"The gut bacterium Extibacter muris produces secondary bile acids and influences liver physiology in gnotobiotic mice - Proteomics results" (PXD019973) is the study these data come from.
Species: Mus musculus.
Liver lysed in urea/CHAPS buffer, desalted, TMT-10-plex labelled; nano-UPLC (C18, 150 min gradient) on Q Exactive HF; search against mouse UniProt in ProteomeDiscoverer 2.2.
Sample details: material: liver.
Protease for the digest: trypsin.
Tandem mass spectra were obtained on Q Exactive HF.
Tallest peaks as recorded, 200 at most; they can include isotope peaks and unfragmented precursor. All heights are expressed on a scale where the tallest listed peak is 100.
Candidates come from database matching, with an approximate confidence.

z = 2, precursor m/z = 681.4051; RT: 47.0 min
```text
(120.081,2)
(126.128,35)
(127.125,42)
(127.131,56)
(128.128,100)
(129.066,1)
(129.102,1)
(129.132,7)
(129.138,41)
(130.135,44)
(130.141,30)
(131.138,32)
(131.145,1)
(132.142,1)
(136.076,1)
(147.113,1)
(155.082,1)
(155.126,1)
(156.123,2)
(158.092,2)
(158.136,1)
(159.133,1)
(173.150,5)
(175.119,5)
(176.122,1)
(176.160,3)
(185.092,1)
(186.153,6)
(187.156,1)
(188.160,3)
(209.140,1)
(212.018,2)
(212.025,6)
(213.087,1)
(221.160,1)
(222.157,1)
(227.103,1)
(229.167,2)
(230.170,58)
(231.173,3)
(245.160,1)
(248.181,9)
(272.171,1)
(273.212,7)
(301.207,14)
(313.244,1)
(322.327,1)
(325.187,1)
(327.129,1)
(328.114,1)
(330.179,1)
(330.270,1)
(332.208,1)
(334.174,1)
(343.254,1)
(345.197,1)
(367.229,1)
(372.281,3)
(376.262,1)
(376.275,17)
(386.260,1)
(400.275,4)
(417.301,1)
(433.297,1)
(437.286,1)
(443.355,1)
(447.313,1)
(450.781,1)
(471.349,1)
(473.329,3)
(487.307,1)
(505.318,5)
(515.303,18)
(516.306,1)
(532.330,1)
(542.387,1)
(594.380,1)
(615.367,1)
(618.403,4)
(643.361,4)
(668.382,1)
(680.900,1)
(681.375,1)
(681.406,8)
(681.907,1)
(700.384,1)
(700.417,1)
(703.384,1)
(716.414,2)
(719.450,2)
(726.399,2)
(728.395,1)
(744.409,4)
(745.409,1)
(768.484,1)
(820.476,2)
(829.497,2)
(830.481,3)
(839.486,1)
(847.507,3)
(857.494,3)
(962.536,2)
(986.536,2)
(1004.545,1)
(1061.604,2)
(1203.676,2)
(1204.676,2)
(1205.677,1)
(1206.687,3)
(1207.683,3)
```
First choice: (+229.16)-AVDQTIEK(+229.16), 0.99
Molecular formula: C54[13C]8H106N12[15N]2O19 | Monoisotopic mass: 1360.7968 Da | Error: -0.8 ppm | Share of listed intensity explained: 85% | Cleavages seen: 7 of 7 | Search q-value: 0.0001 | Source protein: Lysosome membrane protein 2 (Scarb2, O35114) | Protein positions: 32-39 | Observed mass: 1360.796 Da
Identified fragments: y1 +K(+229.16) 376.28, y2 +E 505.32, y3 +I 618.40, y4 +T 719.45, y5 +Q 847.51, y6 +D 962.54, y7 +V 1061.60, b1 +(+229.16)-A 301.21, b2 +V 400.28, b3 +D 515.30, b4 +Q 643.36, b5 +T 744.41, b6 +I 857.49, b7 +E 986.54, y5-H2O 829.50, y5-NH3 830.48, b5-H2O 726.40, b6-H2O 839.49, a1 273.21, a2 372.28, a3 487.31, a4 615.37, a5 716.41, precursor 2+ 681.41, whole tag 230.17, reporter 126.13, reporter 127.13, reporter 127.13, reporter 128.13, reporter 129.13, reporter 129.14, reporter 130.14, reporter 130.14, reporter 131.14, reporter 131.15, reporter M+1 132.14, whole tag M+1 231.17, b3 M+1 516.31, precursor 2+ M+1 681.91, b5 M+1 745.41